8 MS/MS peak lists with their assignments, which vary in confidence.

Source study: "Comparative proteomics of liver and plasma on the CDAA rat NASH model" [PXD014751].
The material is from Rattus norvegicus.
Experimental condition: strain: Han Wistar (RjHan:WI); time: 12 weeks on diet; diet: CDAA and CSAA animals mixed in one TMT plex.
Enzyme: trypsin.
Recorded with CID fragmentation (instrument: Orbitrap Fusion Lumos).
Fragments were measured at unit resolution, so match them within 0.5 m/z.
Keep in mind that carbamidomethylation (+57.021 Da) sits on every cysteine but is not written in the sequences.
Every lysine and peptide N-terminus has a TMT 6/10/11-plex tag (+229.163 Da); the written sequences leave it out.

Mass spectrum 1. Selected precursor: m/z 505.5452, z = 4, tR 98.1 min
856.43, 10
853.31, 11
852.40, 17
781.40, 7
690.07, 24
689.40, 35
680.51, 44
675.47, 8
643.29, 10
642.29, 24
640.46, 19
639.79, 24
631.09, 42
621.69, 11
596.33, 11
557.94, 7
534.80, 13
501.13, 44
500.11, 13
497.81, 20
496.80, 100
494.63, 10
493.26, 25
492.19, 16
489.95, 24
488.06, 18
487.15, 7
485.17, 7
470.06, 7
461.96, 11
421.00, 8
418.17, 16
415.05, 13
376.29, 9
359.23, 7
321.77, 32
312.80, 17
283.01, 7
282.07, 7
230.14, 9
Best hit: RVPAVAVAPTSVHSSVGR [low]
Neutral mass: 2018.152 Da
Fragment matches:
856.43, 10 [unknown]
853.31, 11 [unknown]
852.40, 17 [unknown]
781.40, 7 [unknown]
690.07, 24 [unknown]
689.40, 35 [b12²⁺]
680.51, 44 [b12-H2O²⁺]
675.47, 8 [unknown]
643.29, 10 [y6 isotope]
642.29, 24 [y6]
640.46, 19 [unknown]
639.79, 24 [b11²⁺]
631.09, 42 [b11-H2O²⁺]
621.69, 11 [unknown]
596.33, 11 [b10²⁺]
557.94, 7 [unknown]
534.80, 13 [b14³⁺]
501.13, 44 [p-H2O⁴⁺]
500.11, 13 [unknown]
497.81, 20 [unknown]
496.80, 100 [unknown]
494.63, 10 [unknown]
493.26, 25 [unknown]
492.19, 16 [unknown]
489.95, 24 [unknown]
488.06, 18 [unknown]
487.15, 7 [y5-H2O]
485.17, 7 [b2]
470.06, 7 [unknown]
461.96, 11 [b7²⁺]
421.00, 8 [unknown]
418.17, 16 [y4]
415.05, 13 [unknown]
376.29, 9 [unknown]
359.23, 7 [unknown]
321.77, 32 [y6²⁺]
312.80, 17 [unknown]
283.01, 7 [unknown]
282.07, 7 [unknown]
230.14, 9 [unknown]

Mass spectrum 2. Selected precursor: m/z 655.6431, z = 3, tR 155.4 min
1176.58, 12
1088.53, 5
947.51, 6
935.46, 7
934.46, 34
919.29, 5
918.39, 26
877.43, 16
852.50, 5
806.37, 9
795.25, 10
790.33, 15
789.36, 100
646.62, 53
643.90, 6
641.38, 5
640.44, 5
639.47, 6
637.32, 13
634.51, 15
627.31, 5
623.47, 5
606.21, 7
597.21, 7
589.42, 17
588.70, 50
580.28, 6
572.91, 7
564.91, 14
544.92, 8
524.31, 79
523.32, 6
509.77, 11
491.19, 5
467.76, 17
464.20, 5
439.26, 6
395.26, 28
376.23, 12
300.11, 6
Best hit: FGGDEAAGLEPDLECR [very high]
Calculated monoisotopic mass: 1963.9148 Da; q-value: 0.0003; Species: Rattus norvegicus; Neutral mass: 1963.907 Da; Order not fixed by the main ion series: E5-A6, D12-L13, E14-R16
Fragment matches:
1176.58, 12 [b10]
1088.53, 5 [y9]
947.51, 6 [unknown]
935.46, 7 [b8 isotope]
934.46, 34 [b8]
919.29, 5 [y7 isotope]
918.39, 26 [y7]
877.43, 16 [b7]
852.50, 5 [unknown]
806.37, 9 [b6]
795.25, 10 [y15²⁺]
790.33, 15 [y6 isotope]
789.36, 100 [y6]
646.62, 53 [unknown]
643.90, 6 [unknown]
641.38, 5 [unknown]
640.44, 5 [unknown]
639.47, 6 [unknown]
637.32, 13 [b11²⁺]
634.51, 15 [unknown]
627.31, 5 [unknown]
623.47, 5 [unknown]
606.21, 7 [b4]
597.21, 7 [unknown]
589.42, 17 [unknown]
588.70, 50 [b10²⁺]
580.28, 6 [unknown]
572.91, 7 [unknown]
564.91, 14 [unknown]
544.92, 8 [y9²⁺]
524.31, 79 [b9²⁺]
523.32, 6 [unknown]
509.77, 11 [unknown]
491.19, 5 [b3]
467.76, 17 [b8²⁺]
464.20, 5 [y3]
439.26, 6 [b7²⁺]
395.26, 28 [y6²⁺]
376.23, 12 [unknown]
300.11, 6 [unknown]

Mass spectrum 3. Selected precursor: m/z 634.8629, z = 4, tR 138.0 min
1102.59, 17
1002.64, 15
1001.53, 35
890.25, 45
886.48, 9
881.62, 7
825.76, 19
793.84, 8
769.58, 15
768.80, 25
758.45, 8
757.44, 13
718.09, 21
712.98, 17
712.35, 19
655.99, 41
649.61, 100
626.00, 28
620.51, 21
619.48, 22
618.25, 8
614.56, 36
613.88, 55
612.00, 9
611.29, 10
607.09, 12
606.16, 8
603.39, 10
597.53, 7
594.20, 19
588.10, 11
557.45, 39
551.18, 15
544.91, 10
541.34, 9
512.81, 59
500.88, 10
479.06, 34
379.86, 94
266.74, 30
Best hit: VLVSEEDTHAIIIEPEKR [very high]
Calculated monoisotopic mass: 2535.4314 Da; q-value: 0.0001; Species: Rattus norvegicus; Neutral mass: 2535.422 Da; Order not fixed by the main ion series: V1-V3, S4-E5, P15-E16, K17-R18
Fragment matches:
1102.59, 17 [b8]
1002.64, 15 [b7 isotope]
1001.53, 35 [b7]
890.25, 45 [b14²⁺]
886.48, 9 [b6]
881.62, 7 [unknown]
825.76, 19 [b13²⁺]
793.84, 8 [unknown]
769.58, 15 [unknown]
768.80, 25 [y11²⁺ or b12²⁺]
758.45, 8 [unknown]
757.44, 13 [b5]
718.09, 21 [y10²⁺]
712.98, 17 [unknown]
712.35, 19 [b11²⁺]
655.99, 41 [b10²⁺]
649.61, 100 [y9²⁺]
626.00, 28 [unknown]
620.51, 21 [unknown]
619.48, 22 [unknown]
618.25, 8 [unknown]
614.56, 36 [unknown]
613.88, 55 [y8²⁺]
612.00, 9 [unknown]
611.29, 10 [b9-H2O²⁺ or b4-NH3]
607.09, 12 [unknown]
606.16, 8 [unknown]
603.39, 10 [unknown]
597.53, 7 [unknown]
594.20, 19 [y13³⁺]
588.10, 11 [unknown]
557.45, 39 [y7²⁺]
551.18, 15 [y12³⁺]
544.91, 10 [unknown]
541.34, 9 [b3]
512.81, 59 [y11³⁺]
500.88, 10 [y6²⁺]
479.06, 34 [y10³⁺]
379.86, 94 [y4²⁺]
266.74, 30 [y2²⁺]

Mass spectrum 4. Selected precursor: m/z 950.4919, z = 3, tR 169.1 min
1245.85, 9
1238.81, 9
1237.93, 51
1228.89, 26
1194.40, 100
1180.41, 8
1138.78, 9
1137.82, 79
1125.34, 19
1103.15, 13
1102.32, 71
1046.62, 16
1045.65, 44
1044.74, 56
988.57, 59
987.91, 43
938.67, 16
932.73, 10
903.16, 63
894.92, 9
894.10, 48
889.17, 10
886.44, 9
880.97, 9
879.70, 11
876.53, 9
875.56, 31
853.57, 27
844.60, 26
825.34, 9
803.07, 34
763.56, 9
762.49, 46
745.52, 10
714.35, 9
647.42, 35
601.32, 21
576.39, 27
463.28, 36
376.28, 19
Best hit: QQN(+0.98)SHGGFSSTQDTVVALDALSK [low] or Q(+0.98)QNSHGGFSSTQDTVVALDALSK [very low] or QQ(+0.98)NSHGGFSSTQDTVVALDALSK [very low]
The doubt is over which residue is modified.
Neutral mass: 2848.454 Da
Fragment matches (top candidate):
1245.85, 9 [y10]
1238.81, 9 [unknown]
1237.93, 51 [b22²⁺]
1228.89, 26 [unknown]
1194.40, 100 [b21²⁺]
1180.41, 8 [unknown]
1138.78, 9 [unknown]
1137.82, 79 [b20²⁺]
1125.34, 19 [y20²⁺]
1103.15, 13 [unknown]
1102.32, 71 [b19²⁺]
1046.62, 16 [y8 isotope]
1045.65, 44 [y8]
1044.74, 56 [b18²⁺]
988.57, 59 [unknown]
987.91, 43 [b17²⁺]
938.67, 16 [unknown]
932.73, 10 [unknown]
903.16, 63 [b15²⁺]
894.92, 9 [unknown]
894.10, 48 [b15-H2O²⁺]
889.17, 10 [unknown]
886.44, 9 [unknown]
880.97, 9 [unknown]
879.70, 11 [unknown]
876.53, 9 [y6 isotope]
875.56, 31 [y6]
853.57, 27 [b14²⁺]
844.60, 26 [b14-H2O²⁺]
825.34, 9 [b5]
803.07, 34 [b13²⁺]
763.56, 9 [y5 isotope]
762.49, 46 [y5]
745.52, 10 [unknown]
714.35, 9 [unknown]
647.42, 35 [y4]
601.32, 21 [b3]
576.39, 27 [y3]
463.28, 36 [y2]
376.28, 19 [y1]

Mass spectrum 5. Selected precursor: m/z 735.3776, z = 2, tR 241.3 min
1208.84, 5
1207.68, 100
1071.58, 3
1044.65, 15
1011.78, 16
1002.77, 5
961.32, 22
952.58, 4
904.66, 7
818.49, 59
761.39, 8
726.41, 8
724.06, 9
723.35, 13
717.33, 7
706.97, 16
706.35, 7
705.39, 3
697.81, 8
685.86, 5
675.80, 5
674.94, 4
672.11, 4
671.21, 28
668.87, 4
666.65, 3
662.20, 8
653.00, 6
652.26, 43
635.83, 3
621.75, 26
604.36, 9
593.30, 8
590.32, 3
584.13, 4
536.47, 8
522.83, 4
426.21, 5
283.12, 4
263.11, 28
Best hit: GGFVDLPEYPF [very high]
Calculated monoisotopic mass: 1468.7441 Da; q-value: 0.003; Species: Rattus norvegicus; Neutral mass: 1468.741 Da; Order not fixed by the main ion series: G1-V4, P7-E8, P10-F11
Fragment matches:
1208.84, 5 [b9 isotope]
1207.68, 100 [b9]
1071.58, 3 [unknown]
1044.65, 15 [b8]
1011.78, 16 [unknown]
1002.77, 5 [unknown]
961.32, 22 [unknown]
952.58, 4 [unknown]
904.66, 7 [unknown]
818.49, 59 [b6]
761.39, 8 [unknown]
726.41, 8 [p-H2O²⁺]
724.06, 9 [unknown]
723.35, 13 [unknown]
717.33, 7 [unknown]
706.97, 16 [unknown]
706.35, 7 [unknown]
705.39, 3 [b5]
697.81, 8 [unknown]
685.86, 5 [unknown]
675.80, 5 [unknown]
674.94, 4 [unknown]
672.11, 4 [unknown]
671.21, 28 [unknown]
668.87, 4 [unknown]
666.65, 3 [unknown]
662.20, 8 [unknown]
653.00, 6 [unknown]
652.26, 43 [y5]
635.83, 3 [unknown]
621.75, 26 [unknown]
604.36, 9 [unknown]
593.30, 8 [unknown]
590.32, 3 [b4]
584.13, 4 [unknown]
536.47, 8 [unknown]
522.83, 4 [unknown]
426.21, 5 [y3]
283.12, 4 [unknown]
263.11, 28 [y2]

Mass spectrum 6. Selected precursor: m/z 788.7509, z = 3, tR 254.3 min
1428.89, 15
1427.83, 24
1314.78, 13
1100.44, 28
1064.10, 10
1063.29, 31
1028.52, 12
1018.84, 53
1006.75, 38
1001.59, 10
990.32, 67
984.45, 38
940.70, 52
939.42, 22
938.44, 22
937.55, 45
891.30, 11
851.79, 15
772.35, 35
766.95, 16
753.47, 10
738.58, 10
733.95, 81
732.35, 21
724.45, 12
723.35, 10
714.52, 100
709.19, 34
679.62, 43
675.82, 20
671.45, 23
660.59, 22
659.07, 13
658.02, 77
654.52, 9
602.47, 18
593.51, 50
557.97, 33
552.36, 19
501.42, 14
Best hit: EALAQCVLAEIPQQVVGYF [low]
Neutral mass: 2363.231 Da
Fragment matches:
1428.89, 15 [b11 isotope]
1427.83, 24 [b11]
1314.78, 13 [b10]
1100.44, 28 [b18²⁺]
1064.10, 10 [unknown]
1063.29, 31 [unknown]
1028.52, 12 [unknown]
1018.84, 53 [b17²⁺]
1006.75, 38 [unknown]
1001.59, 10 [b7]
990.32, 67 [b16²⁺]
984.45, 38 [b7-NH3]
940.70, 52 [b15²⁺]
939.42, 22 [unknown]
938.44, 22 [y8 isotope]
937.55, 45 [y8]
891.30, 11 [b14²⁺]
851.79, 15 [unknown]
772.35, 35 [unknown]
766.95, 16 [unknown]
753.47, 10 [unknown]
738.58, 10 [unknown]
733.95, 81 [unknown]
732.35, 21 [unknown]
724.45, 12 [b5-H2O]
723.35, 10 [unknown]
714.52, 100 [b11²⁺]
709.19, 34 [unknown]
679.62, 43 [unknown]
675.82, 20 [unknown]
671.45, 23 [unknown]
660.59, 22 [unknown]
659.07, 13 [unknown]
658.02, 77 [b10²⁺]
654.52, 9 [unknown]
602.47, 18 [unknown]
593.51, 50 [b9²⁺]
557.97, 33 [b8²⁺]
552.36, 19 [unknown]
501.42, 14 [b7²⁺]

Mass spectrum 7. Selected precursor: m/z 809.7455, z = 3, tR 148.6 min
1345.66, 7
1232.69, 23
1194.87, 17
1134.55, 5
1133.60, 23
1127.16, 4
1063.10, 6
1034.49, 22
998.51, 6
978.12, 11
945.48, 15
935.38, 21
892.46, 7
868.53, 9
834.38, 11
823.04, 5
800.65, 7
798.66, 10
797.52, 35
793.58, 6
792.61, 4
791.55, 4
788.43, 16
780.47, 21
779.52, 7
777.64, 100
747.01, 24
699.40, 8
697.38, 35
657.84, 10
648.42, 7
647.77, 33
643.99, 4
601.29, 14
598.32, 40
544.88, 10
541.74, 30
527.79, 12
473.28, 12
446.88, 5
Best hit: CQLENAHLVVVTSWEEQR [very high]
Calculated monoisotopic mass: 2426.2215 Da; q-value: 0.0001; Species: Rattus norvegicus; Neutral mass: 2426.215 Da; Order not fixed by the main ion series: C1-N5, S13-E15
Fragment matches:
1345.66, 7 [y11]
1232.69, 23 [y10]
1194.87, 17 [unknown]
1134.55, 5 [y9 isotope]
1133.60, 23 [y9]
1127.16, 4 [b17²⁺]
1063.10, 6 [b16²⁺]
1034.49, 22 [y8]
998.51, 6 [b15²⁺]
978.12, 11 [unknown]
945.48, 15 [b6]
935.38, 21 [y7]
892.46, 7 [unknown]
868.53, 9 [unknown]
834.38, 11 [y6]
823.04, 5 [unknown]
800.65, 7 [unknown]
798.66, 10 [unknown]
797.52, 35 [b12²⁺]
793.58, 6 [unknown]
792.61, 4 [unknown]
791.55, 4 [unknown]
788.43, 16 [b12-H2O²⁺]
780.47, 21 [unknown]
779.52, 7 [unknown]
777.64, 100 [y13²⁺]
747.01, 24 [b11²⁺]
699.40, 8 [unknown]
697.38, 35 [b10²⁺]
657.84, 10 [unknown]
648.42, 7 [unknown]
647.77, 33 [b9²⁺]
643.99, 4 [unknown]
601.29, 14 [unknown]
598.32, 40 [b8²⁺]
544.88, 10 [unknown]
541.74, 30 [b7²⁺]
527.79, 12 [unknown]
473.28, 12 [b6²⁺]
446.88, 5 [unknown]

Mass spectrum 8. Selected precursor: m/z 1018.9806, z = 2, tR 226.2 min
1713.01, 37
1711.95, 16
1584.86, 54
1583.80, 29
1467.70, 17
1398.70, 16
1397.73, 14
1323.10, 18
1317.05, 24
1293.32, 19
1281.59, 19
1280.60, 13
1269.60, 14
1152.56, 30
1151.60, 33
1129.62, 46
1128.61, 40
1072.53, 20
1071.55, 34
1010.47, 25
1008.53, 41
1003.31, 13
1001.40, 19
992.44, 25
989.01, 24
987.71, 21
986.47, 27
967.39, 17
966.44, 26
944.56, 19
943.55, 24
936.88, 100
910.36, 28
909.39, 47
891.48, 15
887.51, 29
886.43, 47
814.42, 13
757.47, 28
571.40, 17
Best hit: VLEWEGAGGPGDSVQCF [very high]
Calculated monoisotopic mass: 2035.9512 Da; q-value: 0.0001; Species: Rattus norvegicus; Neutral mass: 2035.947 Da; Order not fixed by the main ion series: V1-E3, A7-G8, P10-D12, S13-V14, C16-F17
Fragment matches:
1713.01, 37 [unknown]
1711.95, 16 [b15]
1584.86, 54 [unknown]
1583.80, 29 [b14]
1467.70, 17 [unknown]
1398.70, 16 [unknown]
1397.73, 14 [b12]
1323.10, 18 [unknown]
1317.05, 24 [unknown]
1293.32, 19 [unknown]
1281.59, 19 [unknown]
1280.60, 13 [y13]
1269.60, 14 [unknown]
1152.56, 30 [y12 isotope]
1151.60, 33 [y12]
1129.62, 46 [unknown]
1128.61, 40 [b9]
1072.53, 20 [b8 isotope]
1071.55, 34 [b8]
1010.47, 25 [unknown]
1008.53, 41 [unknown]
1003.31, 13 [unknown]
1001.40, 19 [unknown]
992.44, 25 [unknown]
989.01, 24 [unknown]
987.71, 21 [unknown]
986.47, 27 [a7]
967.39, 17 [y9 isotope]
966.44, 26 [y9]
944.56, 19 [unknown]
943.55, 24 [b6]
936.88, 100 [unknown]
910.36, 28 [y8 isotope]
909.39, 47 [y8]
891.48, 15 [y8-H2O]
887.51, 29 [b5 isotope]
886.43, 47 [b5]
814.42, 13 [unknown]
757.47, 28 [b4]
571.40, 17 [b3]